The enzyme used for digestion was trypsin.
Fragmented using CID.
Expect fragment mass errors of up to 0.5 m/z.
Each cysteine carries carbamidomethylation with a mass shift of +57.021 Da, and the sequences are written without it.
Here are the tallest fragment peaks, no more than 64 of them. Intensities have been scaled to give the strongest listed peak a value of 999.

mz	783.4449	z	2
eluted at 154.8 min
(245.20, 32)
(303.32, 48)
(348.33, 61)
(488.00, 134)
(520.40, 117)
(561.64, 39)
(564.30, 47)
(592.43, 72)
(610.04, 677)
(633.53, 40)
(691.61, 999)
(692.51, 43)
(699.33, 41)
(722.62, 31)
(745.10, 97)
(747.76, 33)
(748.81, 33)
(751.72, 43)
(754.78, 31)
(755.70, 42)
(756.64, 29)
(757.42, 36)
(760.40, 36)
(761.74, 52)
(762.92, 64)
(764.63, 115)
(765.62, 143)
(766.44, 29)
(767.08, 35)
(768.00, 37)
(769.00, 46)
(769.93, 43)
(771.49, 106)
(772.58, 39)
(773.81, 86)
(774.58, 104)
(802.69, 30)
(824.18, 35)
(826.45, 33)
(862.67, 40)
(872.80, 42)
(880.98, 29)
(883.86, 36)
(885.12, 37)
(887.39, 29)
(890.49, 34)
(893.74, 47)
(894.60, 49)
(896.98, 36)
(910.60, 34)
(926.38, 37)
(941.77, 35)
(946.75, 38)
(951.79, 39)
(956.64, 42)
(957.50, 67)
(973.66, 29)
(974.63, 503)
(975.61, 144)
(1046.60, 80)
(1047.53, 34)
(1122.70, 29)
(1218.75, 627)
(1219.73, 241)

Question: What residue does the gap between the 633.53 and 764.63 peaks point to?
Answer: With a residue mass of 131.04, methionine (M) matches the gap of 131.10.

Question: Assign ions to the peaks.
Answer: 520.40 [y(4)], 633.53 [y(5)], 764.63 [y(6)], 974.63 [y(8)], 488.00 [y(8)²⁺], 1218.75 [y(10)], 610.04 [y(10)²⁺], 691.61 [y(11)²⁺], 348.33 [b(3)], 592.43 [b(5)], 1046.60 [b(9)], 956.64 [y(8)-H2O], 564.30 [a(5)], 774.58 [precursor-H2O²⁺], 975.61 [y(8) isotope], 1047.53 [b(9) isotope], 1219.73 [y(10) isotope]

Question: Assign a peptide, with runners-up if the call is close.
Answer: LAYPFPIMLPIYK
Reliability: 99%
Close rivals: -

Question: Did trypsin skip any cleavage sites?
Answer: No missed sites.

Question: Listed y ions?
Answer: y4, y5, y6, y8, y10 and y11.